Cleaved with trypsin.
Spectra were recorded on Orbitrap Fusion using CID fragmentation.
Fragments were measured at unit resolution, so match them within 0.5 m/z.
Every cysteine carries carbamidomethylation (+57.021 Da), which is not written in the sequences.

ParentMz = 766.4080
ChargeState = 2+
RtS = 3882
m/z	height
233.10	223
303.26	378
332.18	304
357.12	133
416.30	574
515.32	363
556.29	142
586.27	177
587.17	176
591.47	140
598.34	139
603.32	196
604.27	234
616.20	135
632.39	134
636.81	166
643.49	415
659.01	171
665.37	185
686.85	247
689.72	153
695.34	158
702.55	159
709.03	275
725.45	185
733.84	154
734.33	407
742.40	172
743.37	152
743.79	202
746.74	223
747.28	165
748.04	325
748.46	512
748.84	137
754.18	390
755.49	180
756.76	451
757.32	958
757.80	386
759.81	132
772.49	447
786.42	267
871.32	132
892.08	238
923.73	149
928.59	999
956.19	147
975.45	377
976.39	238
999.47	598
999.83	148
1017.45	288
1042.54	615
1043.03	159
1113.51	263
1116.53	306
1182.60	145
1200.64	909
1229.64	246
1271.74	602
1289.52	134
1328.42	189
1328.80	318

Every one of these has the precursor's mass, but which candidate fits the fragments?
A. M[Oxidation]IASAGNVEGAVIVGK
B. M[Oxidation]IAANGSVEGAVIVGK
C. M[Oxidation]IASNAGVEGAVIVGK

Selected: C, M[Oxidation]IASNAGVEGAVIVGK. Series b and y, matched ions: 17 for A, 15 for B and 19 for C.

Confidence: 99%
Fragment ions:
mz,ion
928.59,y10
757.32,precursor-18^2
1200.64,y13
1271.74,y14
999.47,y11 or b11-18
416.30,y4
772.49,y8
643.49,y7
303.26,y3
515.32,y5
1328.80,b14
1116.53,b12
332.18,b3
1017.45,b11
1113.51,y12
1229.64,b13
604.27,b6
233.10,a2
755.49,y8-17
586.27,b6-18
742.40,b8-18
871.32,b9-18